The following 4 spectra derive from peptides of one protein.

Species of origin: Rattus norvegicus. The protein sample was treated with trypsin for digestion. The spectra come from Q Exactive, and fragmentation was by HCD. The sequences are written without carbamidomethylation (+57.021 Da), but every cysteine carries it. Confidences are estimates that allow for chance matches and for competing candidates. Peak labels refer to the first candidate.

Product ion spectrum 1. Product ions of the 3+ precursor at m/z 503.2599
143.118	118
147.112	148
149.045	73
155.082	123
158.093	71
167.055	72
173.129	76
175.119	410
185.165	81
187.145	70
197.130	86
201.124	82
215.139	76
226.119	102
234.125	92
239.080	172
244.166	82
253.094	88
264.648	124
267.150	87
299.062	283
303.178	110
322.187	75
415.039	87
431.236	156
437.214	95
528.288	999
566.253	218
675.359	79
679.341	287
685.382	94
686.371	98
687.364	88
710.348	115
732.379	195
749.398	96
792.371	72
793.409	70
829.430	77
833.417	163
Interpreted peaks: 175.12 y1; 303.18 y2; 431.24 y3; 528.29 y4; 264.65 y4++; 675.36 y5; 732.38 y6; 829.43 y7; 322.19 b3; 437.21 b4; 566.25 b5; 679.34 b6; 833.42 b8; 158.09 y1-NH3; 155.08 int. PG; 226.12 int. PQ; 253.09 int. HD
Candidate: LAHDELPGFPQQR
Match confidence: confident

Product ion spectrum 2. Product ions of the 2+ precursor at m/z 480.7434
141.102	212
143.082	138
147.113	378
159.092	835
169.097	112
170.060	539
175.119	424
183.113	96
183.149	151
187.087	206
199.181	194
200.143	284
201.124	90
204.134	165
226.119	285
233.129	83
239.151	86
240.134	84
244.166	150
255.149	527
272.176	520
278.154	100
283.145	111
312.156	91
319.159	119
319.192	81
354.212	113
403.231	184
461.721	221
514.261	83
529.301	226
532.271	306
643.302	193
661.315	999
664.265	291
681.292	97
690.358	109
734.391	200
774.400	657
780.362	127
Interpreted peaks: 175.12 y1; 403.23 y3; 532.27 y4; 661.32 y5; 774.40 y6; 514.26 y4-H2O; 643.30 y5-H2O; 272.18 a2; 159.09 imm. W
Candidate: WLEEVER
Match confidence: confident

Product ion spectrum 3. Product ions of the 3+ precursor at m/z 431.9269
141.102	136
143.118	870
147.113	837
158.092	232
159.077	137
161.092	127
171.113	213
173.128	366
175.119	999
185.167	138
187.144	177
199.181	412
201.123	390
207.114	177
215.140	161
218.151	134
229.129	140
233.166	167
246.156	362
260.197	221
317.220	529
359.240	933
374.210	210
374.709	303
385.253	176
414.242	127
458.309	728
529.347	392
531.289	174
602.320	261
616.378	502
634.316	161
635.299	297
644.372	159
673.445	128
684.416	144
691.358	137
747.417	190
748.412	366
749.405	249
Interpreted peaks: 175.12 y1; 246.16 y2; 359.24 y3; 458.31 y4; 529.35 y5; 616.38 y6; 158.09 y1-NH3; 229.13 y2-NH3; 747.42 b7-H2O; 374.21 b7-H2O++; 143.12 int. GL-CO; 159.08 int. SA; 171.11 int. GL
Candidate: KHGLLESAVLAR
Match confidence: confident

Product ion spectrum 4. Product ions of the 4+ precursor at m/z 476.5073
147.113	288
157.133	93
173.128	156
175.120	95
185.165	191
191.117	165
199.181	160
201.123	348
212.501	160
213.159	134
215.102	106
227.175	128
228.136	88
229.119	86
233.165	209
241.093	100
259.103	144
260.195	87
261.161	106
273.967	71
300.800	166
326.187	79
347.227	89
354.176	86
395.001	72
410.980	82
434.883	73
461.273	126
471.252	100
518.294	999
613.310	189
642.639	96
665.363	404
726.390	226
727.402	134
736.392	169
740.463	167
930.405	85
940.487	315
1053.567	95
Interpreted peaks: 147.11 y1; 260.20 y2; 347.23 y3; 461.27 y4; 518.29 y5; 665.36 y6; 736.39 y7; 613.31 b5; 726.39 b6; 940.49 b8; 1053.57 b9; 173.13 int. SI-CO; 185.17 int. LV-CO; 201.12 int. SI; 213.16 int. LV; 215.10 int. VD; 228.14 int. LN; 229.12 int. DL; 233.17 int. FL-CO; 241.09 int. GNS-H2O; 259.10 int. GNS; 261.16 int. FL
Candidate: KHEAFLVDLNAFGNSIK
Match confidence: confident

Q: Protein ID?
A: Spectrin alpha chain, erythrocytic 1 (Spta1, D4A678).